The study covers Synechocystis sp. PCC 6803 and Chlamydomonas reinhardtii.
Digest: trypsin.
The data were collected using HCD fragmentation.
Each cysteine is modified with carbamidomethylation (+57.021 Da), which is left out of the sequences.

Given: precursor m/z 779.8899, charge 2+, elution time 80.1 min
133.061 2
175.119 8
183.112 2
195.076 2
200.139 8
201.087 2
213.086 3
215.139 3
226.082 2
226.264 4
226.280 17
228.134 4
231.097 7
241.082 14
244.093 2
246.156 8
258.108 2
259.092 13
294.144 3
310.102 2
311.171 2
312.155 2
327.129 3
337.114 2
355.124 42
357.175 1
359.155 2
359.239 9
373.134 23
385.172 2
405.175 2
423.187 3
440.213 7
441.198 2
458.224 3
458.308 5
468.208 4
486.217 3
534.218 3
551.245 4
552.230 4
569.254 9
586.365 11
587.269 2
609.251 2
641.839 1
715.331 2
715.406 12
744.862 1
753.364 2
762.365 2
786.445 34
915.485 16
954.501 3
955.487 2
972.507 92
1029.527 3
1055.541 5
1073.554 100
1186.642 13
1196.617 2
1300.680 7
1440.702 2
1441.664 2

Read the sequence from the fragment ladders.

With a charge of 2+, the precursor at m/z 779.8899 amounts to 1557.765 Da as a neutral molecule.

Reading the y ions from the C-terminus, with water plus a proton (19.018) as the start:
y1 175.119: +156.101 = R
y2 246.156: +71.037 = A
y3 359.239: +113.083 = L/I
y4 458.308: +99.069 = V
y5 586.365: +128.057 = Q
y6 715.406: +129.041 = E
y7 786.445: +71.039 = A
y8 915.485: +129.040 = E
y9 972.507: +57.022 = G
y10 1073.554: +101.047 = T
y11 1186.642: +113.088 = L/I
y12 1300.680: +114.038 = N
MH+ - last y ion: 258.09 = possibly E + E

b fragments, read from the N-terminus, starting with one proton (1.007):
b2 259.092: +258.085 = possibly E + E
b3 373.134: +114.042 = N
b4 486.217: +113.083 = L/I
b5 587.269: +101.052 = T

Reading, N- to C-terminus: <258.085>NLTGEAEQVLAR (unresolved stretches are given as masses). L stands for leucine or isoleucine, which have the same mass.

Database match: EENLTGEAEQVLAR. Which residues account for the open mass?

- EE: calculated 258.085, observed 258.085
The peptide's calculated mass is 1557.763 Da.

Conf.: near certain
Assignments:
ion	m/z
y1	175.119
y2	246.156
y3	359.239
y4	458.308
y5	586.365
y6	715.406
y7	786.445
y8	915.485
y9	972.507
y10	1073.554
y11	1186.642
y12	1300.680
b2	259.092
b3	373.134
b4	486.217
b5	587.269
y9-H2O	954.501
y9-NH3	955.487
y10-H2O	1055.541
y12-H2O++	641.839
b2-H2O	241.082
b3-H2O	355.124
b4-H2O	468.208
b5-H2O	569.254
a2	231.097
a4	458.224
internal-NL-CO	200.139
internal-EA	201.087
internal-LT	215.139
internal-EN-H2O	226.082
internal-NL	228.134
internal-EN	244.093
internal-EQ	258.108
internal-ENL	357.175
internal-TGEA	359.155